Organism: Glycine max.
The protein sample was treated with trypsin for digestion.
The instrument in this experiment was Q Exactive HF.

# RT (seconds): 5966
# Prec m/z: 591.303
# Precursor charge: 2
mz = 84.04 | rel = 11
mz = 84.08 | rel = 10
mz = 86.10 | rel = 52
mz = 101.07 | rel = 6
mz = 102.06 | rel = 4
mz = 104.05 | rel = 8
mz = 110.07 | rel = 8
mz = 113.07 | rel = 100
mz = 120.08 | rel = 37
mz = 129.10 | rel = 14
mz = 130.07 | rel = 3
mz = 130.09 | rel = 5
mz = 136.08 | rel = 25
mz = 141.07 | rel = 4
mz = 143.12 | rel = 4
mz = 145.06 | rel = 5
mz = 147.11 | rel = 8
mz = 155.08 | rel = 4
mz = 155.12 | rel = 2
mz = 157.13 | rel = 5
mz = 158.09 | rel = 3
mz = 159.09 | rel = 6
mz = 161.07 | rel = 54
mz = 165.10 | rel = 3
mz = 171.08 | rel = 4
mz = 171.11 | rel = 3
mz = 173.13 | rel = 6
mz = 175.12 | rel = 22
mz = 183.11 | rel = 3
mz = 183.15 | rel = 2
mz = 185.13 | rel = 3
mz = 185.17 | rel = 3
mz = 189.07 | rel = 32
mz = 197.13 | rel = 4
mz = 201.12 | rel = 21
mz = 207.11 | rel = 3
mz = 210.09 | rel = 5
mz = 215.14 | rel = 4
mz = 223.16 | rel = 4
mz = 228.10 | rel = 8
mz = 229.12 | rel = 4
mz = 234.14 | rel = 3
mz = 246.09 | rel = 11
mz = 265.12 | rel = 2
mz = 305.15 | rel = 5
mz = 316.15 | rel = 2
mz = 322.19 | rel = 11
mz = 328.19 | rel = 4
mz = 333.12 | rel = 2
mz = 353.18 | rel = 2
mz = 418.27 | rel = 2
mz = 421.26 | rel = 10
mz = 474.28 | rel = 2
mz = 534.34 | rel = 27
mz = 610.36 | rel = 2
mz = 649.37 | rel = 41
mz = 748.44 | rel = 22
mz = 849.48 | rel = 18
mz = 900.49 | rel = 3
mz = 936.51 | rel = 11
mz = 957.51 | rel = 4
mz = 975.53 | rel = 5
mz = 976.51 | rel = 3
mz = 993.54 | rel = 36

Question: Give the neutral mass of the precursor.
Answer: Evaluating 2 × (m/z − 1.00728) gives 1180.591 Da.

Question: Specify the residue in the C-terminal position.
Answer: R = arginine.

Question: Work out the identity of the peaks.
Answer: 86.10 (immonium L/I); 104.05 (immonium M); 120.08 (immonium F); 145.06 (internal GS); 158.09 (y1-NH3); 161.07 (a2); 173.13 (internal TV-CO); 175.12 (y1); 183.11 (internal TV-H2O); 189.07 (b2); 201.12 (internal TV); 229.12 (internal DL); 246.09 (b3); 316.15 (internal TVD); 322.19 (y2); 328.19 (internal VDL); 333.12 (b4); 421.26 (y3); 534.34 (y4); 649.37 (y5); 748.44 (y6); 849.48 (y7); 936.51 (y8); 975.53 (y9-H2O); 976.51 (y9-NH3); 993.54 (y9)

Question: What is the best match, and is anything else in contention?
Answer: GMGSTVDLVFR (99%)

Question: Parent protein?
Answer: Glutathione reductase (LOC100783766, I1MNX4), residues 224 to 234 (shared; other genes: 1).

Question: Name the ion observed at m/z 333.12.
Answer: Assignment for m/z 333.12: b4, i.e. the first 4 residues (GMGS), charge 1+.

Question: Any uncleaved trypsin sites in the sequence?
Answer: The peptide contains none.

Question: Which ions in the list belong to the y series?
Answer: y1, y2, y3, y4, y5, y6, y7, y8 and y9.